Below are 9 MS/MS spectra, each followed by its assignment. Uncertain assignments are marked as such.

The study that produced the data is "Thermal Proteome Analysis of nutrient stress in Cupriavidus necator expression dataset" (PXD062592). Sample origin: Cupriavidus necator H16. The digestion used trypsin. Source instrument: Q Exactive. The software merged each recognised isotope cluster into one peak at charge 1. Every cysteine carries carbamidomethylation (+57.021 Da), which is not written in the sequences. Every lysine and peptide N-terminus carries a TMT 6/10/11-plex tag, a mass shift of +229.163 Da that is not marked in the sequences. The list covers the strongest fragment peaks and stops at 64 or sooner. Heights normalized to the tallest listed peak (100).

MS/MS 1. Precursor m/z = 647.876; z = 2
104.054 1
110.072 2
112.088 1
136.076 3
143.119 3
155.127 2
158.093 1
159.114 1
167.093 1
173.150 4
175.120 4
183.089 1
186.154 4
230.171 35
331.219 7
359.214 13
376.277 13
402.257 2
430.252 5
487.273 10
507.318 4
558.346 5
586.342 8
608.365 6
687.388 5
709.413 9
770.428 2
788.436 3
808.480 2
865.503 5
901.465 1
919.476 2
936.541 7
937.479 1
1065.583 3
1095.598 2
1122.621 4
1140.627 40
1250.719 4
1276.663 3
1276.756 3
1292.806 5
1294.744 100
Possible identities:
- EAGVTTMK - high
Cleavages seen: 7 of 7; Observed mass: 1293.737 Da; Order taken from the database: none
Peak identities: 104.054 imm(M), 230.171 tag ion, 331.219 a1, 359.214 b1, 376.277 y1, 402.257 a2, 430.252 b2, 487.273 b3, 507.318 y2, 558.346 a4, 586.342 b4, 608.365 y3, 687.388 b5, 709.413 y4, 770.428 b6-H2O, 788.436 b6, 808.480 y5, 865.503 y6, 901.465 b7-H2O, 919.476 b7, 936.541 y7, 1294.744 precursor

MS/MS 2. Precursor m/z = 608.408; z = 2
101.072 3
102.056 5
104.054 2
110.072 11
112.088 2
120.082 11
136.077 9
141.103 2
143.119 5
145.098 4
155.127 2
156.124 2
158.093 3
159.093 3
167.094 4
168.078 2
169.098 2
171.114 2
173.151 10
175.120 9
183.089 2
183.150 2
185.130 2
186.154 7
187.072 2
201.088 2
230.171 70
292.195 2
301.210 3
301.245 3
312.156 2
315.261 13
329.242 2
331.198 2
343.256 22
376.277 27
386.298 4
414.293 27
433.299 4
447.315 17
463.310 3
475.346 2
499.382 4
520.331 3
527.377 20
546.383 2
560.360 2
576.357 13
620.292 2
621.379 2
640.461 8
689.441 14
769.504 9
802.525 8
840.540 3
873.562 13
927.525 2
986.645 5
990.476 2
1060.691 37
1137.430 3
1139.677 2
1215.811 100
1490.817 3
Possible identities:
- LAIIEAK - high
Cleavages seen: 6 of 6; Observed mass: 1214.801 Da; Order taken from the database: none
Peak identities: 102.056 imm(E), 230.171 tag ion, 315.261 a1, 343.256 b1, 376.277 y1, 386.298 a2, 414.293 b2, 447.315 y2, 499.382 a3, 527.377 b3, 576.357 y3, 640.461 b4, 689.441 y4, 769.504 b5, 802.525 y5, 840.540 b6, 873.562 y6, 1215.811 precursor

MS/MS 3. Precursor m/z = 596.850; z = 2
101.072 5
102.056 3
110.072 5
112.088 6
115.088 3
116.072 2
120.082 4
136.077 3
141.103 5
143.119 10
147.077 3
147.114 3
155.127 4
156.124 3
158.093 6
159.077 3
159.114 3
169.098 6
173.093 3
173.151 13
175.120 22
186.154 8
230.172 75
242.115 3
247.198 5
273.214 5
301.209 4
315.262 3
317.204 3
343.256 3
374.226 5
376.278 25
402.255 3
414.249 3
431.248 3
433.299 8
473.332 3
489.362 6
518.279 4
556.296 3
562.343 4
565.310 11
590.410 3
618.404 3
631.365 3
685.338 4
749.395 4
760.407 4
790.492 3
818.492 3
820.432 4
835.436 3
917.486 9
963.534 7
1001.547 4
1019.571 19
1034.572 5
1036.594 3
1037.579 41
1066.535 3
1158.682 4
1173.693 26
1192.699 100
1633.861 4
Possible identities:
- SNSLEGK - fairly high
Cleavages seen: 6 of 6; Observed mass: 1191.685 Da; Order taken from the database: none
Peak identities: 102.056 imm(E), 230.172 tag ion, 317.204 b1, 376.278 y1, 431.248 b2, 433.299 y2, 518.279 b3, 562.343 y3, 631.365 b4, 760.407 b5, 1192.699 precursor

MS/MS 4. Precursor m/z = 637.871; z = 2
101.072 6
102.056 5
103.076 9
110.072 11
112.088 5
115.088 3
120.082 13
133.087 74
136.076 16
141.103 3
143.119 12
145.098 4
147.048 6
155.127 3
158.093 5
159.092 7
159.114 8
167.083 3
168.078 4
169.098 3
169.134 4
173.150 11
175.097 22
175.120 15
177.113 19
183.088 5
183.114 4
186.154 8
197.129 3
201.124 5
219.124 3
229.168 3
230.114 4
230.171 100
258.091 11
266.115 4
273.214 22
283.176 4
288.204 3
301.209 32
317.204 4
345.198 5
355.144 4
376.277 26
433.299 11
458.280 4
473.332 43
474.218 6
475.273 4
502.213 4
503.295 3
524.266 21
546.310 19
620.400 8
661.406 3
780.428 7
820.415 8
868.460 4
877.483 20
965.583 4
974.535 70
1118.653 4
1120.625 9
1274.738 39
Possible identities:
- APPCFPK - high
Cleavages seen: 6 of 6; Observed mass: 1273.727 Da; Order taken from the database: none
Peak identities: 120.082 imm(F), 230.171 tag ion, 273.214 a1, 301.209 b1, 355.144 internal PPC, 376.277 y1, 473.332 y2, 502.213 internal PPCF, 620.400 y3, 780.428 y4, 877.483 y5, 974.535 y6, 1274.738 precursor

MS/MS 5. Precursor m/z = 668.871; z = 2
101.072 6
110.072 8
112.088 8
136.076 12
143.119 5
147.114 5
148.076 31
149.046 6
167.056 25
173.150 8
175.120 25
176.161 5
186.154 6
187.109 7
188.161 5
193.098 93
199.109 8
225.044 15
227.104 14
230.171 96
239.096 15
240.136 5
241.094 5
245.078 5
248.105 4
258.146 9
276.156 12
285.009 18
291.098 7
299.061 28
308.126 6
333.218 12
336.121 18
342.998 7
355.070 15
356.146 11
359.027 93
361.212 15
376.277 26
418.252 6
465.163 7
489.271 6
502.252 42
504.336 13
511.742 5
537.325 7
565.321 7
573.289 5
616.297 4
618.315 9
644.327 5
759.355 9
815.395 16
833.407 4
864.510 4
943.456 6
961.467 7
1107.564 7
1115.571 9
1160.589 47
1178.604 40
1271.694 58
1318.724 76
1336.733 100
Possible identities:
- M(ox)QEAQQK - medium
Observed mass: 1335.727 Da
Peak identities: 101.072 imm(Q), 230.171 tag ion, 376.277 y1, 504.336 y2, 616.297 b3-H2O, 815.395 b5-H2O, 833.407 b5, 943.456 b6-H2O, 961.467 b6, 1336.733 precursor

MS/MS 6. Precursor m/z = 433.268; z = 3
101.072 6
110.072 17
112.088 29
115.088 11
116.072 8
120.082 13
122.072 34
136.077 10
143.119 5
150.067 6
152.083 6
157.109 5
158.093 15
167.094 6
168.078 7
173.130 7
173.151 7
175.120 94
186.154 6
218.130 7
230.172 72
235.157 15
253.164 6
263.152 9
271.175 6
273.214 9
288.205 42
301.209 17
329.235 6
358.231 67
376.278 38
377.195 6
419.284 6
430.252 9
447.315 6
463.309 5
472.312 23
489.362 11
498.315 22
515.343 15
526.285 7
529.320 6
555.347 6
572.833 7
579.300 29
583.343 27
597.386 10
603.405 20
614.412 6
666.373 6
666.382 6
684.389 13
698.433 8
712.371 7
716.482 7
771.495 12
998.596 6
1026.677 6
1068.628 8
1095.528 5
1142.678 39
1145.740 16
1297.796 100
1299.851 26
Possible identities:
- AGPQTVALRR - high
Cleavages seen: 6 of 9; Observed mass: 1296.782 Da; Order taken from the database: P3-Q4, A7-R9
Peak identities: 101.072 imm(Q), 112.088 imm(R-NH3), 157.109 y1-H2O, 158.093 y1-NH3, 175.120 y1, 230.172 tag ion, 273.214 a1, 301.209 b1, 358.231 b2, 498.315 y4-NH3, 515.343 y4, 555.347 a4, 583.343 b4, 597.386 y5-NH3, 614.412 y5, 666.373 b5-H2O, 684.389 b5, 698.433 y6-NH3, 1297.796 precursor

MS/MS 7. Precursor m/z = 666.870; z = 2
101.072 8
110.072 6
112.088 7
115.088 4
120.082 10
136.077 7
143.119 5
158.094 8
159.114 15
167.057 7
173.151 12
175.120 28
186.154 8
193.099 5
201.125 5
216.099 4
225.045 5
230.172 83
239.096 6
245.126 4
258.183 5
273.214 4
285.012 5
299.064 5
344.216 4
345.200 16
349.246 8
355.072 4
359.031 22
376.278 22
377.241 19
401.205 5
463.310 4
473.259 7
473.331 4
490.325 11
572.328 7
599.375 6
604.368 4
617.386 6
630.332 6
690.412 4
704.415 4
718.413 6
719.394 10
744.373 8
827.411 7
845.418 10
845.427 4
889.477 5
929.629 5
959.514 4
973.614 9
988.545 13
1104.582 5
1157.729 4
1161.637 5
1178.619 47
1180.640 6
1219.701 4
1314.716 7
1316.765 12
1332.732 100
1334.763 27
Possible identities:
- DVGENTILSR - low
- DVGENTIISR - low
Observed mass: 1331.725 Da
Peak identities for the leading candidate: 112.088 imm(R-NH3), 158.094 y1-NH3, 175.120 y1, 230.172 tag ion, 245.126 y2-NH3, 345.200 b1, 630.332 b4, 744.373 b5, 827.411 b6-H2O, 845.418 b6, 889.477 y8, 988.545 y9, 1332.732 precursor

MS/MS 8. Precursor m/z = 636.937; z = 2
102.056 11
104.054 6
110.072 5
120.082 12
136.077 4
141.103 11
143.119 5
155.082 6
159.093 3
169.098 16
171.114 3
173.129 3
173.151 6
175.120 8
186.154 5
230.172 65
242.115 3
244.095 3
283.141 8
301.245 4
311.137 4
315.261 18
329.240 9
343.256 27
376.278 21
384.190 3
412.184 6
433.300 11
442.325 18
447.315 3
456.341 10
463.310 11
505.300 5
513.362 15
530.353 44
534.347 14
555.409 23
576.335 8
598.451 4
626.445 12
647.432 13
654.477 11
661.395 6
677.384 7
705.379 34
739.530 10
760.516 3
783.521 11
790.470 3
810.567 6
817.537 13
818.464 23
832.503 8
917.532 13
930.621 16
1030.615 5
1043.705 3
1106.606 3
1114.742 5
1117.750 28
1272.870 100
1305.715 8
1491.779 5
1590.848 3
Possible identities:
- ILGILASK - fairly high
- ILGLLASK - very low
Cleavages seen: 7 of 7; Observed mass: 1271.859 Da; Order taken from the database: none
Peak identities for the leading candidate: 230.172 tag ion, 315.261 a1, 343.256 b1, 376.278 y1, 456.341 b2, 463.310 y2, 513.362 b3, 534.347 y3, 598.451 a4, 626.445 b4, 647.432 y4, 739.530 b5, 760.516 y5, 810.567 b6, 817.537 y6, 930.621 y7, 1272.870 precursor

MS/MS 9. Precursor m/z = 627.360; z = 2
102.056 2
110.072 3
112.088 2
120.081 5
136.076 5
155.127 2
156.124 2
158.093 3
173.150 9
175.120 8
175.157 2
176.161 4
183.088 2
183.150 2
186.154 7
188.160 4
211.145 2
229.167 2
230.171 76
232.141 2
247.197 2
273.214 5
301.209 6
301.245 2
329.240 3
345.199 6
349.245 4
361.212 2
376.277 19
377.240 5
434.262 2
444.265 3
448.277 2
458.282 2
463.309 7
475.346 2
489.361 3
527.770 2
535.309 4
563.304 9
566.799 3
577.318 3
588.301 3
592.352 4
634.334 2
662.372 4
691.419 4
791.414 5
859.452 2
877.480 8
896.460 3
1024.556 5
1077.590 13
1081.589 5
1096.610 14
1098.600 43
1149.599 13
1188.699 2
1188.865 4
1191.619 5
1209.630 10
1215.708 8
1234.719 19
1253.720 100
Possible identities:
- FGEVESK - high
Cleavages seen: 6 of 6; Observed mass: 1252.705 Da; Order taken from the database: none
Peak identities: 102.056 imm(E), 120.081 imm(F), 230.171 tag ion, 349.245 a1, 376.277 y1, 377.240 b1, 434.262 b2, 463.309 y2, 535.309 a3, 563.304 b3, 592.352 y3, 662.372 b4, 691.419 y4, 791.414 b5, 877.480 y6, 1253.720 precursor